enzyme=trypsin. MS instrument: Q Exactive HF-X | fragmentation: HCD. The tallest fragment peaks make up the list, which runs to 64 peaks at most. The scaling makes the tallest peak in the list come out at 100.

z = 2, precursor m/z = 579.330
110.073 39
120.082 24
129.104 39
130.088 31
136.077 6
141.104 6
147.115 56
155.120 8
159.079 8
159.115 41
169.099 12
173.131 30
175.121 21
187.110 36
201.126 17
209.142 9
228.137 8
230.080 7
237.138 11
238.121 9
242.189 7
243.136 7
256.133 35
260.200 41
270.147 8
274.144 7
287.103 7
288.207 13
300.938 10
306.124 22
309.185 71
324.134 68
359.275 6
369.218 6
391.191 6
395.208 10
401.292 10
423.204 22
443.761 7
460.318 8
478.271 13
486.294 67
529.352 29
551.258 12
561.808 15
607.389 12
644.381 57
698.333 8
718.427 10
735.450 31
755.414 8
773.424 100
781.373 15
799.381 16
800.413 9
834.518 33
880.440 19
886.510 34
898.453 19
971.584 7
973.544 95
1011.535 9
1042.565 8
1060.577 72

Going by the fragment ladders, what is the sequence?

The precursor appears at m/z 579.330 with charge 2+; its neutral mass is 1156.645 Da.

With water plus a proton (19.018) as the starting point, the y ladder from the C-terminus reads:
y1 147.115: +128.097 = K
y2 260.200: +113.085 = L/I
y4 460.318: +200.118 = maybe L/I + S, or T + V; order not shown
y5 607.389: +147.071 = F
y6 735.450: +128.061 = Q
y7 834.518: +99.068 = V
y8 971.584: +137.066 = H
From the final y ion to the whole peptide (MH+): 186.07 = maybe W, or A + D, or E + G; order not shown

b series, read from the N-terminus, beginning at a proton (1.007):
b 324.134: +323.127 = maybe H + W; order not shown
b 423.204: +99.070 = V
b 698.333: +275.129 = maybe F + Q, or K + M(+15.99); order not shown
b 799.381: +101.048 = T
b 898.453: +99.072 = V
b 1011.535: +113.082 = L/I
Spacing between the final b ion and MH+ minus water: 128.11 = K

Sequence with mass gaps: {186.07}HVQFTVLK. L is written for L/I.

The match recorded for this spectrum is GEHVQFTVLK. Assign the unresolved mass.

Gap 186.07 -> GE (186.064)
Total: 1156.624 Da calculated, 1156.645 Da from the precursor.

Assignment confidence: very high
Peak identities: 110.073 (imm(H)), 120.082 (imm(F)), 129.104 (y1-H2O), 130.088 (y1-NH3), 147.115 (y1), 159.079 (a2), 242.189 (y2-H2O), 260.200 (y2), 306.124 (b3-H2O), 324.134 (b3), 391.191 (b7-H2O++), 395.208 (a4), 423.204 (b4), 460.318 (y4), 486.294 (y8++), 607.389 (y5), 698.333 (b6), 718.427 (y6-NH3), 735.450 (y6), 781.373 (b7-H2O), 799.381 (b7), 834.518 (y7), 880.440 (b8-H2O), 898.453 (b8), 971.584 (y8), 1011.535 (b9)